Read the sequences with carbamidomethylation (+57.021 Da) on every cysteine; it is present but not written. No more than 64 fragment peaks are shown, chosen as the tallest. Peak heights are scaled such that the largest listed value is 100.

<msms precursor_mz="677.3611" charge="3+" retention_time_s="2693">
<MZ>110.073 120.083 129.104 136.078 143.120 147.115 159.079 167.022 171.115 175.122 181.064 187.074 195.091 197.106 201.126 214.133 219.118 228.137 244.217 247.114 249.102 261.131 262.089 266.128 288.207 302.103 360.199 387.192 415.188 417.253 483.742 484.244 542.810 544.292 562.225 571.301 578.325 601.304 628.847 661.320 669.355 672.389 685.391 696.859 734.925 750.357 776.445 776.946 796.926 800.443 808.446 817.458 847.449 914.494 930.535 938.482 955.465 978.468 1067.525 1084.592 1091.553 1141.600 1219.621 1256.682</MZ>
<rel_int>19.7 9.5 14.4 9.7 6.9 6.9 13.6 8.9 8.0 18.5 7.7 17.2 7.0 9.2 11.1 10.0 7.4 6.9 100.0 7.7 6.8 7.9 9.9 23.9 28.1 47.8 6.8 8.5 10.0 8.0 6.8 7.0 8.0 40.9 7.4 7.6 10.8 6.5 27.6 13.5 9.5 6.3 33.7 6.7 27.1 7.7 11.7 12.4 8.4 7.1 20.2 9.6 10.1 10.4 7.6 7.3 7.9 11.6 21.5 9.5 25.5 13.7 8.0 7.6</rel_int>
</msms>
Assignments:
a2 159.08
y1 175.12
b2 187.07
b3 302.10
internal IM[Oxidation]V 360.20
a4 387.19
b4 415.19
y10^2+ 542.81
y5 544.29
b5 562.23
y11^2+ 578.33
y12^2+ 628.85
y6 672.39
y13^2+ 685.39
y14^2+ 734.93
y15-64^2+ 776.45
y15-64^2+ isotope 776.95
y7 800.44
y15^2+ 808.45
y8 914.49
y10 1084.59
y12 1256.68
Peptide call: DADIM[Oxidation]VITAGINQKPGQSR, probability 0.99
PTMs: oxidation on M5; Molecular formula: C84H144N26O30S; Monoisotopic mass: 2029.0262 Da; Mass error: +17.3 ppm; Bond coverage: 13 of 18; Source protein: L-lactate dehydrogenase (lctE, A0A1D2KFU4); Taxon: Brochothrix thermosphacta; Neutral mass: 2029.061 Da; Residues the ladder does not order: D1-A2, G10-I11, P15-S18

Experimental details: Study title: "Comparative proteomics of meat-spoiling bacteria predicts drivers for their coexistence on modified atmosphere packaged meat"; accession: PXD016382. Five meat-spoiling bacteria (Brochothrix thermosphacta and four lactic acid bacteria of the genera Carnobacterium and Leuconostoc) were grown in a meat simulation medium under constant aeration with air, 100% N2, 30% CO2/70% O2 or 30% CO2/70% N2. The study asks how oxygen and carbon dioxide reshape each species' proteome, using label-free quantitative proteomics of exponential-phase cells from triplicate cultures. For digestion, trypsin was used. Peptides were fragmented with HCD and the spectra were recorded on Q Exactive HF-X.